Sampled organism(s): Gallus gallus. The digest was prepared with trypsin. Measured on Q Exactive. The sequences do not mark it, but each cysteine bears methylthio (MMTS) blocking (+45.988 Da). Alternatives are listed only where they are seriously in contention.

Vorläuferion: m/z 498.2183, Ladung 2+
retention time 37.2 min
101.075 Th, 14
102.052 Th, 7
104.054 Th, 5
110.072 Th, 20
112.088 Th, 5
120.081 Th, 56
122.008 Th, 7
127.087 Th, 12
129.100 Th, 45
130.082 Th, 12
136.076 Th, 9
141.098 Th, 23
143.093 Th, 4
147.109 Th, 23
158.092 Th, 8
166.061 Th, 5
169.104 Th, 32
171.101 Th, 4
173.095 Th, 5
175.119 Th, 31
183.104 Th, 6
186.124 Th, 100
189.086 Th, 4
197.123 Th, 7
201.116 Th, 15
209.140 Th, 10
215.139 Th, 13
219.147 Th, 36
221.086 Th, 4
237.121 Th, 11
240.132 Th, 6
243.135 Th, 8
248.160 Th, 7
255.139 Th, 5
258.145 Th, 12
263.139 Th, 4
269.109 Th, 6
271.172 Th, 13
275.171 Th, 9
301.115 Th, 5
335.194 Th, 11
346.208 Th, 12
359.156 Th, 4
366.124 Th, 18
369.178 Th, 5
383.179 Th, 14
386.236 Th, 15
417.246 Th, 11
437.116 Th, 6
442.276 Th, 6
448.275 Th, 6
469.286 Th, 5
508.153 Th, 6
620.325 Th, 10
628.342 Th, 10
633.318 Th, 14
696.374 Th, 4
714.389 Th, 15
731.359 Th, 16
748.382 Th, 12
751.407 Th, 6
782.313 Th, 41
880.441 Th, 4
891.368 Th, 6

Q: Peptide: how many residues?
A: 9 residues in total.

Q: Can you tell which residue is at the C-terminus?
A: Lysine (K)

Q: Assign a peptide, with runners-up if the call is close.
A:
1. NVCSEAAQK (high)

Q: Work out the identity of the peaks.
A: 275.17 [y2], 346.21 [y3], 417.25 [y4], 633.32 [y6], 782.31 [y7], 258.15 [y2-NH3], 186.12 [a2], 359.16 [internal SEAA], 437.12 [internal CSEA]

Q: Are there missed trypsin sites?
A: There are none.

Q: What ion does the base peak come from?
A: Ion: a2. m/z: 186.124. Corresponds to the first 2 residues (NV), charge 1+, minus CO.

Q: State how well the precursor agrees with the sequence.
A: Computed m/z 498.2179, giving +0.8 ppm error.